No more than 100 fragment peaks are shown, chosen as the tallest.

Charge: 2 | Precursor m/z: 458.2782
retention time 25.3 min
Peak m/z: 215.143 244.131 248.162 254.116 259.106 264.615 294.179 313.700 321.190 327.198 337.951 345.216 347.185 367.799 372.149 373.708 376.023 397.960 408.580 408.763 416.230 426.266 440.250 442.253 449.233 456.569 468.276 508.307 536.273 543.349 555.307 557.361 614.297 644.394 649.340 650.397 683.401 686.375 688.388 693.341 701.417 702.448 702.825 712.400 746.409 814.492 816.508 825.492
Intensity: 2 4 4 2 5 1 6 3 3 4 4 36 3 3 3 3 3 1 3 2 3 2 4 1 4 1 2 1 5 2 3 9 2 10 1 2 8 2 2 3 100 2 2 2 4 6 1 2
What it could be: {"TLGSVLPTK": "confident, 99%"}
Calculated monoisotopic mass: 914.5437 Da; Explained intensity: 66%; Cleavages seen: 6 of 8; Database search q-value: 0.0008; Protein's organism: Caulobacter vibrioides; Termini: one end was not made by the enzyme
Ions assigned: y2 (248.162), y6-H2O++ (313.700), y3-H2O (327.198), y3 (345.216), b5-H2O (440.250), y5 (557.361), y6 (644.394), b7-H2O (650.397), y7-H2O (683.401), y7 (701.417), y8 (814.492)

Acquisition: The sample was sourced from Caulobacter vibrioides NA1000. Experimental condition: strain: NA1000; medium: PYE. Cleaved with trypsin. Measurements were performed with timsTOF Pro as the instrument.